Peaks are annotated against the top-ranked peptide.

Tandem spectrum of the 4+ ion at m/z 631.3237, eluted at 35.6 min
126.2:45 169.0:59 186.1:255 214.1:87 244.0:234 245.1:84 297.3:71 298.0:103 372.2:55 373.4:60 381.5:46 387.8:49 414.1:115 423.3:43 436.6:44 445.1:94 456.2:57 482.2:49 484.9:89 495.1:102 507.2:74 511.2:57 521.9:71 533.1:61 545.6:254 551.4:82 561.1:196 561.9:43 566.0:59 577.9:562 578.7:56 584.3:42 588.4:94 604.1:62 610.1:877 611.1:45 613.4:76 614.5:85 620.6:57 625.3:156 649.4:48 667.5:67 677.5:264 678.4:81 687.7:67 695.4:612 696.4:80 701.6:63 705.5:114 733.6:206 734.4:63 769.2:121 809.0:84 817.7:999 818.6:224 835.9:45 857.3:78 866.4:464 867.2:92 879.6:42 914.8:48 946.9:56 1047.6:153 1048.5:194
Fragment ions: 414.1: b(3); 445.1: b(8)++; 456.2: y(4); 511.2: b(4); 545.6: y(15)+++; 561.1: y(10)++; 577.9: y(16)+++; 610.1: y(17)+++; 625.3: y(11)++; 677.5: b(6)-H2O; 678.4: b(6)-H2O isotope; 695.4: b(6); 696.4: b(6) isotope; 733.6: y(13)++; 769.2: y(14)++; 817.7: y(15)++; 866.4: y(16)++; 914.8: y(17)++
Suggested sequence: RQEPPSPPPASEEPSLPNRPSPR, probability 90%
Chemical formula: C108H172N34O36
Precursor mass error: -0.7 ppm
Share of listed intensity explained: 58%
Precursor neutral mass: 2521.266 Da
Order not fixed by the main ion series: R1-E3, P5-S6, S11-E12, P14-R19, P20-R23

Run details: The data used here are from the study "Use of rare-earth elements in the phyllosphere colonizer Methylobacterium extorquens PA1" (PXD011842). In terms of species, the sample is from Methylorubrum extorquens PA1. The sample: strain: PA1; material: bacterial cells. The digest was prepared with trypsin. Mass spectrometer: Orbitrap Fusion. Fragmentation method: HCD. Fragment m/z values are accurate only to about 0.5.